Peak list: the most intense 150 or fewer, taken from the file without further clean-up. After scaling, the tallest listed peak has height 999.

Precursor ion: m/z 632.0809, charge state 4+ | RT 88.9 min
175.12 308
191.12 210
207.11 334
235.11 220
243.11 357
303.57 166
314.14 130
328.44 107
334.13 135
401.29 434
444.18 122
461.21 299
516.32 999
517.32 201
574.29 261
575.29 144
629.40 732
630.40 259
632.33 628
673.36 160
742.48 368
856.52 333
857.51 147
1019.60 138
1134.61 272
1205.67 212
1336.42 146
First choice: GGQAFIVGDQISFADYNLLDLLR
Probability correct: 0.99
Modified residues: none
Cleavages seen: 14 of 22
Precursor neutral mass: 2524.294 Da
Residues whose order the peaks leave open: G1-Q3, G8-F13
Fragment ions:
- y1, 175.12
- y3, 401.29
- y4, 516.32
- y5, 629.40
- y6, 742.48
- y7, 856.52
- y8, 1019.60
- y9, 1134.61
- y10, 1205.67
- b3, 243.11
- b4, 314.14
- b5, 461.21
- b6, 574.29
- b7, 673.36
- b5-NH3, 444.18
- int(SF-CO), 207.11
- int(SF), 235.11
- y4 13C, 517.32
- b6 13C, 575.29
- y5 13C, 630.40
- y7 13C, 857.51

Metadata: The sample was obtained from Bos taurus. The digestion used trypsin. Spectra were acquired on Q Exactive HF.